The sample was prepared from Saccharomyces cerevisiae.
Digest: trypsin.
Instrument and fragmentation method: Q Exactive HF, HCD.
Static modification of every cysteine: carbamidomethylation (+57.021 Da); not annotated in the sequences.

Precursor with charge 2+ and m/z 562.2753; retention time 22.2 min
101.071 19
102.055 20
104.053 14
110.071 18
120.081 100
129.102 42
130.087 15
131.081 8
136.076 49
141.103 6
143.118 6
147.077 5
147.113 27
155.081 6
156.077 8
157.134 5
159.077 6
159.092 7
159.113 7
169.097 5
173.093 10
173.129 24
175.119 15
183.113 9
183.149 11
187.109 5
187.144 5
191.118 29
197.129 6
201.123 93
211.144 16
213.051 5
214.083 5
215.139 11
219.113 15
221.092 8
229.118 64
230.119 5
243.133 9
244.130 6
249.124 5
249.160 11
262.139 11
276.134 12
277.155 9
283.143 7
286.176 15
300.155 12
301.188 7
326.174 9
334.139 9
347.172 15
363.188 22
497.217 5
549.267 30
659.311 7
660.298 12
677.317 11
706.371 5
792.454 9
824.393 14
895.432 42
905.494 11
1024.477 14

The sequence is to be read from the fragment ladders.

For precursor m/z 562.2753 and charge 2+: neutral mass 1122.536 Da.

Starting from water plus a proton (19.018), the y series reads from the C-terminus:
y1 147.113: +128.095 = K
y2 262.139: +115.026 = D
y3 363.188: +101.049 = T
y4 549.267: +186.079 = W
y6 824.393: +275.126 = a mass that would fit F + Q, or K + M(+15.99)
y7 895.432: +71.039 = A
y8 1024.477: +129.045 = E
From the final y ion to the whole peptide (MH+): 99.07 = V

Here is the b series, read from the N-terminus and starting from a proton (1.007):
b2 229.118: +228.111 = a mass that would fit D + L/I, or E + V, or M + P
b3 300.155: +71.037 = A

Partial sequence: VEA[gap 275.126]WTDK.

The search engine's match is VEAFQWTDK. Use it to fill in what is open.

275.126: FQ, 275.127 by calculation
Whole peptide: calculated 1122.535 Da, measured 1122.536.

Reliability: 0.99
Identified fragments: 147.11 (y_1), 262.14 (y_2), 363.19 (y_3), 549.27 (y_4), 824.39 (y_6), 895.43 (y_7), 1024.48 (y_8), 229.12 (b_2), 300.16 (b_3), 129.10 (y_1-H2O), 130.09 (y_1-NH3), 244.13 (y_2-H2O), 659.31 (y_5-H2O), 660.30 (y_5-NH3), 201.12 (a_2), 191.12 (internal AF-CO), 219.11 (internal AF), 276.13 (internal FQ), 347.17 (internal AFQ), 101.07 (imm. Q), 102.06 (imm. E), 120.08 (imm. F), 159.09 (imm. W)